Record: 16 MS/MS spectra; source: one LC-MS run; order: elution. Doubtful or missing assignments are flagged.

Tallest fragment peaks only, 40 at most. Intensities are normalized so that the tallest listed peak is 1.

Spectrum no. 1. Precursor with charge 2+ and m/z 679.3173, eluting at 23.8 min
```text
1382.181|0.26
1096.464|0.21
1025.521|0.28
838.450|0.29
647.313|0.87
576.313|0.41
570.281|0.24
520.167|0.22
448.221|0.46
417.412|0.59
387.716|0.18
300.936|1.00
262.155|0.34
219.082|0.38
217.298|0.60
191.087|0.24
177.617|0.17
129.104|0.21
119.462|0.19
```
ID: M(ox)ADGEYVKGESR, 90%
PTMs: oxidation on M1
Chemical formula: C55H88N16O22S
Precursor mass error: +16.2 ppm
Matched intensity: 51%
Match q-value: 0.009
Order not shown by the fragments: M1-A2, D3-E5, Y6-V7, G9-E10, S11-R12
Interpreted peaks: 262.155 is y2; 448.221 is y4; 576.313 is y5; 838.450 is y7; 570.281 is y10^2; 219.082 is b2; 520.167 is b5; 1096.464 is b10; 191.087 is a2; 647.313 is parent-CH4SO^2

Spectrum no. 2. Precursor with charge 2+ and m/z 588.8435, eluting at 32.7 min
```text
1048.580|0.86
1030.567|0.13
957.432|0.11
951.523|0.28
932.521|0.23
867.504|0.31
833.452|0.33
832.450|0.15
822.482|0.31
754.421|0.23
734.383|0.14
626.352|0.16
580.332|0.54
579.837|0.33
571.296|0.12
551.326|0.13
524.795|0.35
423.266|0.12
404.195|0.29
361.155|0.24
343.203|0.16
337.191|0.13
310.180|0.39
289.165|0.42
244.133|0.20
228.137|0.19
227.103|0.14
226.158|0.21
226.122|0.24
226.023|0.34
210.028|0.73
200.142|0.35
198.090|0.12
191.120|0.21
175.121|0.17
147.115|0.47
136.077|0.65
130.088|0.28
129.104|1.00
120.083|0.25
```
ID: KPETAVQLYK, 99%
PTMs: none
Chemical formula: C54H89N13O16
Precursor mass error: +14.8 ppm
Matched intensity: 62%
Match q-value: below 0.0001
Order not shown by the fragments: T4-V6
Interpreted peaks: 147.115 is y1; 310.180 is y2; 423.266 is y3; 551.326 is y4; 822.482 is y7; 951.523 is y8; 1048.580 is y9; 524.795 is y9^2; 226.158 is b2; 754.421 is b7; 867.504 is b8; 1030.567 is b9; 129.104 is y1-H2O; 130.088 is y1-NH3; 337.191 is b3-H2O; 579.837 is parent-H2O^2; 580.332 is parent-NH3^2; 200.142 is VQ-CO internal; 227.103 is PE internal; 228.137 is VQ internal; 136.077 is Imm-Y

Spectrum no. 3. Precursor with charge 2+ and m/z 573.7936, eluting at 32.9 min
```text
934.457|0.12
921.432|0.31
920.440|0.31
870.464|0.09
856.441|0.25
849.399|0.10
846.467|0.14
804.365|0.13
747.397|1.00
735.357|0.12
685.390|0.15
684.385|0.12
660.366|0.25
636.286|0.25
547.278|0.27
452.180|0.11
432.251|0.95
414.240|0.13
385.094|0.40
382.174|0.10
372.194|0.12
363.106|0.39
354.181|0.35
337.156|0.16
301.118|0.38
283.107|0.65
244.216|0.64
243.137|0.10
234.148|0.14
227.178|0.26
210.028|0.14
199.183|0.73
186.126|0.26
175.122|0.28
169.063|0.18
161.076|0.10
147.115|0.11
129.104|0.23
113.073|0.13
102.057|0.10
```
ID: EGNVSLDPTSK, 99%
PTMs: none
Chemical formula: C47H79N13O20
Precursor mass error: +14.1 ppm
Matched intensity: 43%
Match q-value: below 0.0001
Protein's organism: Leuconostoc gelidum
Order not shown by the fragments: E1-N3, P8-T9
Interpreted peaks: 147.115 is y1; 234.148 is y2; 432.251 is y4; 547.278 is y5; 660.366 is y6; 747.397 is y7; 846.467 is y8; 301.118 is b3; 129.104 is y1-H2O; 414.240 is y4-H2O; 169.063 is b2-H2O; 283.107 is b3-H2O; 382.174 is b4-H2O; 102.057 is a1
Looks chimeric with: IIANVAEGGM(ox)R (2+), giving 175.122 is y1; 227.178 is b2; 636.286 is y6; 735.357 is y7; 849.399 is y8; 920.440 is y9

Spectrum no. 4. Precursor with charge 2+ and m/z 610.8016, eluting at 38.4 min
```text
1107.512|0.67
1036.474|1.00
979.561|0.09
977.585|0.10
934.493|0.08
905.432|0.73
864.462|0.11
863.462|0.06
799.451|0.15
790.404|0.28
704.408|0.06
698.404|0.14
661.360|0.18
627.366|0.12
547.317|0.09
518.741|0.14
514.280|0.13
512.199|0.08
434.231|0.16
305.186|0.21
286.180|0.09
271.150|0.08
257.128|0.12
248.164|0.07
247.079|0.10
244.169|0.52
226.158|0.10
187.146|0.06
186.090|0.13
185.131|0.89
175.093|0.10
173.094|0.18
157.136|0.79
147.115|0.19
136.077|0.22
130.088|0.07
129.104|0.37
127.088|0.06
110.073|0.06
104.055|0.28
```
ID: IAMDENLEGTK, 99%
PTMs: none
Chemical formula: C50H85N13O20S
Precursor mass error: +10.8 ppm
Matched intensity: 69%
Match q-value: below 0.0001
Protein's organism: Leuconostoc gelidum
Order not shown by the fragments: none
Interpreted peaks: 147.115 is y1; 248.164 is y2; 305.186 is y3; 434.231 is y4; 547.317 is y5; 661.360 is y6; 790.404 is y7; 905.432 is y8; 1036.474 is y9; 518.741 is y9^2; 1107.512 is y10; 185.131 is b2; 129.104 is y1-H2O; 130.088 is y1-NH3; 157.136 is a2; 247.079 is MD internal; 104.055 is Imm-M

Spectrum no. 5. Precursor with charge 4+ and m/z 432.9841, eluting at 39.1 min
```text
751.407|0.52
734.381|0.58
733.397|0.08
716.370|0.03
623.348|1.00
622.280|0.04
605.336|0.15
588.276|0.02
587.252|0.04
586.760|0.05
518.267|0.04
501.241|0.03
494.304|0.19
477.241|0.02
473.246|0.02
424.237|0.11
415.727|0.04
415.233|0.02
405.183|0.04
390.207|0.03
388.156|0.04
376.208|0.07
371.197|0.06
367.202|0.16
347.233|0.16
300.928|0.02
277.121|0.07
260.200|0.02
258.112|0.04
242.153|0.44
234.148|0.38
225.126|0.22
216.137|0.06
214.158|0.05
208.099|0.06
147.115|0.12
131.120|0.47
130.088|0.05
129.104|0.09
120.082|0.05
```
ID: LRQEDYHDDAIILK, 90%
PTMs: none
Chemical formula: C76H121N21O25
Precursor mass error: +13.3 ppm
Matched intensity: 7%
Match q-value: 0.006
Order not shown by the fragments: L1-D9
Interpreted peaks: 147.115 is y1; 260.200 is y2; 586.760 is b9^2; 622.280 is b10^2; 129.104 is y1-H2O; 130.088 is y1-NH3

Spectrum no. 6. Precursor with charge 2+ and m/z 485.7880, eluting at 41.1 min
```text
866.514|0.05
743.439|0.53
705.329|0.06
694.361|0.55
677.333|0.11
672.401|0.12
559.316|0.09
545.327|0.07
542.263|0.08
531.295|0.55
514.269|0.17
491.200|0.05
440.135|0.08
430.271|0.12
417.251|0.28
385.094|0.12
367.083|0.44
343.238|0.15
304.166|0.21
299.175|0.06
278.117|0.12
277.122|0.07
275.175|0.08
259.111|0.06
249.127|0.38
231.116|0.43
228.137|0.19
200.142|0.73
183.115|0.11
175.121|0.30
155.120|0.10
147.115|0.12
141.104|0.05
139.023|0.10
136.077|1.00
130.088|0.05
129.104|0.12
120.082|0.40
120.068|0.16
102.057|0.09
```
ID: NIAIESPVK, 99%
PTMs: none
Chemical formula: C43H75N11O14
Precursor mass error: +12.3 ppm
Matched intensity: 28%
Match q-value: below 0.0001
Order not shown by the fragments: N1-I2, P7-V8
Interpreted peaks: 147.115 is y1; 343.238 is y3; 430.271 is y4; 559.316 is y5; 672.401 is y6; 743.439 is y7; 228.137 is b2; 299.175 is b3; 129.104 is y1-H2O; 130.088 is y1-NH3; 200.142 is a2; 102.057 is Imm-E

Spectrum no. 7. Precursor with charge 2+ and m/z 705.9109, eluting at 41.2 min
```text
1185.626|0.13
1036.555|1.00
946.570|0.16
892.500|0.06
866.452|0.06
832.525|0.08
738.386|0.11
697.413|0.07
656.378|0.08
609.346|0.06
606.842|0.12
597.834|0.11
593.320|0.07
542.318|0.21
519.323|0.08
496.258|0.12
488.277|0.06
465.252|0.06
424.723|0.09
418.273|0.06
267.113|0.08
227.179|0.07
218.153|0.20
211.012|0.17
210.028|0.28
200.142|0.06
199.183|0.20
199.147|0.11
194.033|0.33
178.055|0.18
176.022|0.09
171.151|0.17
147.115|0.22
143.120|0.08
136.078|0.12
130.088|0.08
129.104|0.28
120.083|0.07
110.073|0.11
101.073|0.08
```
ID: VVEHNSLITSIAK, 99%
PTMs: none
Chemical formula: C62H107N17O20
Precursor mass error: +13.8 ppm
Matched intensity: 40%
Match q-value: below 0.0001
Order not shown by the fragments: S6-I8, S10-I11
Interpreted peaks: 147.115 is y1; 218.153 is y2; 418.273 is y4; 519.323 is y5; 832.525 is y8; 946.570 is y9; 542.318 is y10^2; 606.842 is y11^2; 656.378 is y12^2; 199.147 is b2; 465.252 is b4; 892.500 is b8; 129.104 is y1-H2O; 130.088 is y1-NH3; 200.142 is y2-H2O; 597.834 is y11-H2O^2; 488.277 is b9-H2O^2; 171.151 is a2; 110.073 is Imm-H

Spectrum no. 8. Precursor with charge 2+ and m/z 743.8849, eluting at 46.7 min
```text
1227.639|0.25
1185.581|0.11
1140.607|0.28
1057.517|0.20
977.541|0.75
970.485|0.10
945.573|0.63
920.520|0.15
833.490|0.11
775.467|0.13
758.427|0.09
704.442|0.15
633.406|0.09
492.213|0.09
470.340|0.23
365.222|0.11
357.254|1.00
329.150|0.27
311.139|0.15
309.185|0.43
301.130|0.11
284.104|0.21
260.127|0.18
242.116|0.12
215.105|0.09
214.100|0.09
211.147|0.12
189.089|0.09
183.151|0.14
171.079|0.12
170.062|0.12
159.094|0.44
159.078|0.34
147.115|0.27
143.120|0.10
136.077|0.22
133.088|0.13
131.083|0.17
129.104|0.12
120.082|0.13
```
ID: SATSYGSEAYLPLK, 99%
PTMs: none
Chemical formula: C67H103N15O23
Precursor mass error: +13.5 ppm
Matched intensity: 61%
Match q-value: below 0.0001
Order not shown by the fragments: S1-A2, P12-L13
Interpreted peaks: 147.115 is y1; 357.254 is y3; 470.340 is y4; 633.406 is y5; 704.442 is y6; 833.490 is y7; 920.520 is y8; 977.541 is y9; 1140.607 is y10; 1227.639 is y11; 159.078 is b2; 260.127 is b3; 129.104 is y1-H2O; 242.116 is b3-H2O; 329.150 is b4-H2O; 492.213 is b5-H2O; 131.083 is a2; 171.079 is TS-H2O internal; 183.151 is LP-CO internal; 189.089 is TS internal; 211.147 is LP internal; 136.077 is Imm-Y

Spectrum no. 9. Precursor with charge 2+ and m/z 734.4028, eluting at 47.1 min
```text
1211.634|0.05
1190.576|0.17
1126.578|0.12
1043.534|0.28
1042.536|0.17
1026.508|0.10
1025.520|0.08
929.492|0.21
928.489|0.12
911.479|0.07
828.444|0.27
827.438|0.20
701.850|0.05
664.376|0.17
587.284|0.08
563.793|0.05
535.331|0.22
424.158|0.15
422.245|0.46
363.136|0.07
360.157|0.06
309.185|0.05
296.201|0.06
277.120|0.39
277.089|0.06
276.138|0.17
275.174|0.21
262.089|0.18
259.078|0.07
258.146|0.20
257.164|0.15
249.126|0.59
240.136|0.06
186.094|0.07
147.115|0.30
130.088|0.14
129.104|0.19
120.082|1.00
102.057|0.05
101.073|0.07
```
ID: unknown

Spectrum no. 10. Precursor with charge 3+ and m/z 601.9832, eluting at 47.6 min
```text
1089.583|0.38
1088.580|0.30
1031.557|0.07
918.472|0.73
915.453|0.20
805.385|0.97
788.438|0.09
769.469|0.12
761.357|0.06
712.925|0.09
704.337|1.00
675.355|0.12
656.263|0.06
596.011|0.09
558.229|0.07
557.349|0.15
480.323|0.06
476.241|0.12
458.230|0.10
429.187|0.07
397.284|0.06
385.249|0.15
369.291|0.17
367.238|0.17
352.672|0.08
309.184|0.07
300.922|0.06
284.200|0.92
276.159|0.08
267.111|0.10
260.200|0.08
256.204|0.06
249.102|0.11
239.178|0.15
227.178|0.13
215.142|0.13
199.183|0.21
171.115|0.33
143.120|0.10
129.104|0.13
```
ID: KGFDINITPQDEADLK, 90%
PTMs: none
Chemical formula: C79H126N20O28
Precursor mass error: +12.6 ppm
Matched intensity: 9%
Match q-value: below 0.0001
Order not shown by the fragments: K1-N6, P9-D14, L15-K16
Interpreted peaks: 260.200 is y2; 915.453 is y8; 458.230 is y8^2; 675.355 is b6; 788.438 is b7; 129.104 is y1-H2O
Looks chimeric with: IGIITPMAEEK (2+), giving 171.115 is b2; 276.159 is y2; 284.200 is b3; 397.284 is b4; 476.241 is y4; 704.337 is y6; 805.385 is y7; 918.472 is y8; 1031.557 is y9; 1088.580 is y10

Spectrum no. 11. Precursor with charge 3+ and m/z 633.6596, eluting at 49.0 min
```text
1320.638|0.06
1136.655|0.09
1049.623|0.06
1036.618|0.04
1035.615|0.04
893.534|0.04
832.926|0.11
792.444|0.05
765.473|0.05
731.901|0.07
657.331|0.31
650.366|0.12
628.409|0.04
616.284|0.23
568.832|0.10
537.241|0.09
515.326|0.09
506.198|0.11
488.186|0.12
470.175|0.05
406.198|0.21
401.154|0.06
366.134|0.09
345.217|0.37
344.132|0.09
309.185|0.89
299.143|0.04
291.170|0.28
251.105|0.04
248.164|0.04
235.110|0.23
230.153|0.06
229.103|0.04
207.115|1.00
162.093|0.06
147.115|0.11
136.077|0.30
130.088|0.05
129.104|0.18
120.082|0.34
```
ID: SFSDYYSGVQHIGIPTK, 90%
PTMs: none
Chemical formula: C87H127N21O27
Precursor mass error: +18.9 ppm
Matched intensity: 56%
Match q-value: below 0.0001
Order not shown by the fragments: S1-F2, S3-D4, G8-V9, G13-I14
Interpreted peaks: 147.115 is y1; 248.164 is y2; 345.217 is y3; 515.326 is y5; 628.409 is y6; 765.473 is y7; 893.534 is y8; 1049.623 is y10; 1136.655 is y11; 568.832 is y11^2; 650.366 is y12^2; 731.901 is y13^2; 832.926 is y15^2; 235.110 is b2; 129.104 is y1-H2O; 130.088 is y1-NH3; 230.153 is y2-H2O; 207.115 is a2; 251.105 is YS internal; 366.134 is SDY internal; 120.082 is Imm-F; 136.077 is Imm-Y

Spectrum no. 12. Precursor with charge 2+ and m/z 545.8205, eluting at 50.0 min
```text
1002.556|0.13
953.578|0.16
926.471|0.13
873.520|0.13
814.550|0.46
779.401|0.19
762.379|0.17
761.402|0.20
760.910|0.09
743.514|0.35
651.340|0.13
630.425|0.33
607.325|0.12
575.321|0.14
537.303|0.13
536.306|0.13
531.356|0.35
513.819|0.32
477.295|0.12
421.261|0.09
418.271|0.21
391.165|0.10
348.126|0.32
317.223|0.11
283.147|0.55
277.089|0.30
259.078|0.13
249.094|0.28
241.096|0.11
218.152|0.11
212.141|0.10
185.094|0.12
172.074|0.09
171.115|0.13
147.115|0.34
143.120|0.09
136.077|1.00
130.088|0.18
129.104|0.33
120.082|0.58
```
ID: M(ox)EALVLTGIK, 99%
PTMs: oxidation on M1
Chemical formula: C48H87N11O15S
Precursor mass error: +14.7 ppm
Matched intensity: 46%
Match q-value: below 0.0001
Protein's organism: Leuconostoc gelidum
Order not shown by the fragments: M1-E2, G8-I9
Interpreted peaks: 147.115 is y1; 317.223 is y3; 418.271 is y4; 531.356 is y5; 630.425 is y6; 743.514 is y7; 814.550 is y8; 277.089 is b2; 348.126 is b3; 129.104 is y1-H2O; 130.088 is y1-NH3; 259.078 is b2-H2O; 249.094 is a2; 513.819 is parent-CH4SO^2; 537.303 is parent-NH3^2

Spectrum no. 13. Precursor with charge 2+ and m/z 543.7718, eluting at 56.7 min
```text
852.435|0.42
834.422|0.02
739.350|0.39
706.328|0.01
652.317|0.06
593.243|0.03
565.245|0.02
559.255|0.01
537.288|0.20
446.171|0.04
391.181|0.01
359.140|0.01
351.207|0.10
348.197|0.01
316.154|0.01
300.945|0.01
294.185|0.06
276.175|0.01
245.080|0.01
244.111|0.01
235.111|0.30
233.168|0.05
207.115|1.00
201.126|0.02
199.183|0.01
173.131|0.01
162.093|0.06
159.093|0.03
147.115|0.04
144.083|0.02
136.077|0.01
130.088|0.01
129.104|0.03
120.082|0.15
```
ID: SFISDWGFK, 99%
PTMs: none
Chemical formula: C53H71N11O14
Precursor mass error: +10.0 ppm
Matched intensity: 93%
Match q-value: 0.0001
Order not shown by the fragments: S1-F2
Interpreted peaks: 147.115 is y1; 294.185 is y2; 351.207 is y3; 537.288 is y4; 652.317 is y5; 739.350 is y6; 852.435 is y7; 235.111 is b2; 348.197 is b3; 129.104 is y1-H2O; 130.088 is y1-NH3; 276.175 is y2-H2O; 834.422 is y7-H2O; 207.115 is a2; 173.131 is IS-CO internal; 201.126 is IS internal; 244.111 is WG internal; 316.154 is ISD internal; 359.140 is DWG internal; 391.181 is WGF internal; 446.171 is SDWG internal; 120.082 is Imm-F; 159.093 is Imm-W

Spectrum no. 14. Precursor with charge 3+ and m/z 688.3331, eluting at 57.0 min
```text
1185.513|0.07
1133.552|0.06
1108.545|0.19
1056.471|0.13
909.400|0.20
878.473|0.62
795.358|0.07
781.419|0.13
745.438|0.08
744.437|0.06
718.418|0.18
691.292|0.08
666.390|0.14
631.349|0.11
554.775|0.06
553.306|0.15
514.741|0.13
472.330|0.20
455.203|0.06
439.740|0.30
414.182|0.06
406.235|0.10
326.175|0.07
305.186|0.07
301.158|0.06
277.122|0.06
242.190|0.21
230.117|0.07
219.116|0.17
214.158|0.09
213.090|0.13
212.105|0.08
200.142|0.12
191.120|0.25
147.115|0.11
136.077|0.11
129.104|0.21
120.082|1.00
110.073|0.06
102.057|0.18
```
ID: FAFEHYNFEPDIFTSAK, 99%
PTMs: none
Chemical formula: C99H131N21O28
Precursor mass error: +14.6 ppm
Matched intensity: 73%
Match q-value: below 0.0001
Order not shown by the fragments: F1-A2, F3-Y6, S15-A16
Interpreted peaks: 147.115 is y1; 305.186 is y3; 406.235 is y4; 553.306 is y5; 666.390 is y6; 781.419 is y7; 878.473 is y8; 439.740 is y8^2; 219.116 is b2; 795.358 is b6; 909.400 is b7; 455.203 is b7^2; 1056.471 is b8; 1185.513 is b9; 129.104 is y1-H2O; 200.142 is y2-H2O; 191.120 is a2; 213.090 is PD internal; 277.122 is FE internal; 326.175 is PDI internal; 414.182 is FEH internal; 102.057 is Imm-E; 110.073 is Imm-H; 120.082 is Imm-F; 136.077 is Imm-Y

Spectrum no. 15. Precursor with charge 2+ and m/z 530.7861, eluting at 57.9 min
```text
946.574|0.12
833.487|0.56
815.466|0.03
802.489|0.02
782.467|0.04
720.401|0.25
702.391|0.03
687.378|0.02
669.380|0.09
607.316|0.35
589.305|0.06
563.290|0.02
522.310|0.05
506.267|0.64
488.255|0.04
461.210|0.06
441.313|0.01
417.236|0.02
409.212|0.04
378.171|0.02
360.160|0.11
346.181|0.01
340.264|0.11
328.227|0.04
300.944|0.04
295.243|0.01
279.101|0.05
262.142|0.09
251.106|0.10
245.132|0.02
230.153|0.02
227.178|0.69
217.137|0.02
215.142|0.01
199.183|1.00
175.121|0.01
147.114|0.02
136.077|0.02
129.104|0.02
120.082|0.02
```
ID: DYLFFVTR, 90%
PTMs: none
Chemical formula: C52H73N11O13
Precursor mass error: +17.6 ppm
Matched intensity: 8%
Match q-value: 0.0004
Order not shown by the fragments: D1-Y2, F5-T7
Interpreted peaks: 175.121 is y1; 522.310 is y4; 669.380 is y5; 782.467 is y6; 279.101 is b2; 251.106 is a2; 120.082 is Imm-F; 136.077 is Imm-Y
Looks chimeric with: ILLITPFDK (2+), giving 147.114 is y1; 227.178 is b2; 262.142 is y2; 340.264 is b3; 409.212 is y3; 506.267 is y4; 607.316 is y5; 720.401 is y6; 833.487 is y7; 946.574 is y8

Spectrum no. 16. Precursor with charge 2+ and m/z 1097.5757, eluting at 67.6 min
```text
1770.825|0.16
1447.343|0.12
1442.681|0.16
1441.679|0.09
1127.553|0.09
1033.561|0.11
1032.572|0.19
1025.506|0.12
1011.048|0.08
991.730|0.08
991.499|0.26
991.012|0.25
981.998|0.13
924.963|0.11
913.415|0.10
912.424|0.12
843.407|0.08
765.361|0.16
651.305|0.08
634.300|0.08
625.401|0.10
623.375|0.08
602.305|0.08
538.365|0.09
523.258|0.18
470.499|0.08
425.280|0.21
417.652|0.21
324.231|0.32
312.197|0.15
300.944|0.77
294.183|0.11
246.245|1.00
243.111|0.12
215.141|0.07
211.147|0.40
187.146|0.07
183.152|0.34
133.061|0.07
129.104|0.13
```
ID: ITPILSQWETLFNQKFDN, 99%
PTMs: none
Chemical formula: C102H152N24O30
Precursor mass error: +11.9 ppm
Matched intensity: 32%
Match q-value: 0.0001
Protein's organism: Leuconostoc gelidum
Order not shown by the fragments: I1-T2, W8-T10, K15-D17
Interpreted peaks: 133.061 is y1; 523.258 is y4; 651.305 is y5; 765.361 is y6; 912.424 is y7; 1025.506 is y8; 1441.679 is y11; 215.141 is b2; 312.197 is b3; 425.280 is b4; 538.365 is b5; 625.401 is b6; 634.300 is y5-NH3; 981.998 is y16-NH3^2; 294.183 is b3-H2O; 187.146 is a2; 324.231 is PIL internal; 1442.681 is y11 M+1

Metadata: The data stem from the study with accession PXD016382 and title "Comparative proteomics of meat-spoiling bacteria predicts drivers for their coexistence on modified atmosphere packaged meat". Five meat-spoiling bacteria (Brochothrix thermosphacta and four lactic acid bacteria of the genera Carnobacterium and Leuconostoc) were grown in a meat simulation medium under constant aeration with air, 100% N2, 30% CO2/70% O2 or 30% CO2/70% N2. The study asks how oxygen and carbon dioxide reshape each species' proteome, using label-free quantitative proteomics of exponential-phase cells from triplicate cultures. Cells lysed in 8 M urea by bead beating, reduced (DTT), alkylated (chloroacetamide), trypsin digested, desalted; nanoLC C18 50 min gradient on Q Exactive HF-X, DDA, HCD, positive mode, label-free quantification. Recorded for this sample: material: bacterial cells; medium: meat simulation medium; time: exponential growth phase. Proteins were subjected to digestion with trypsin. The fragmentation method was HCD, and the measurements were made on Q Exactive HF-X.